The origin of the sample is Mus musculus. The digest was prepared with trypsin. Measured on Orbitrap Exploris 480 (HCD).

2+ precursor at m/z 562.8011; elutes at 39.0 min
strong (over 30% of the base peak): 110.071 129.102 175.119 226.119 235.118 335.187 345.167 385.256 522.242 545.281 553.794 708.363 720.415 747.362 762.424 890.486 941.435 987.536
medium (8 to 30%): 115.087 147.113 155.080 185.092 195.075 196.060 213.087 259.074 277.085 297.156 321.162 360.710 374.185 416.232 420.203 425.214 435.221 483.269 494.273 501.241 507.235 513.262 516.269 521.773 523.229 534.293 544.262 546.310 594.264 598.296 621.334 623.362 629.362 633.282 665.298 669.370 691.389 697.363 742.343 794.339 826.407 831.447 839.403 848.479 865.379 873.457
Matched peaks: 175.12 y1; 691.39 y7; 762.42 y8; 890.49 y9; 987.54 y10; 494.27 y10^2; 235.12 b2; 546.31 y5-NH3; 873.46 y9-NH3; 345.17 b3-H2O; 544.26 b6-H2O; 321.16 b7-H2O^2; 335.19 a3; 553.79 precursor-H2O^2; 226.12 int GAP; 297.16 int PQA; 425.21 int PQAGA; 110.07 immonium H
Ranking: {"HPQAGAPPPPR": 0.99}
Monoisotopic mass: 1123.5887 Da | Precursor mass error: -0.9 ppm | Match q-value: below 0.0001 | Taxon: Mus musculus | Neutral mass: 1123.588 Da
Probable co-eluting peptide: AGSREPVEDPQSGSSGK/3 at m/z 563.27, with 147.11 y1; 435.22 y5; 501.24 b5; 598.30 b6; 697.36 b7; 747.36 y8; 826.41 b8; 941.44 b9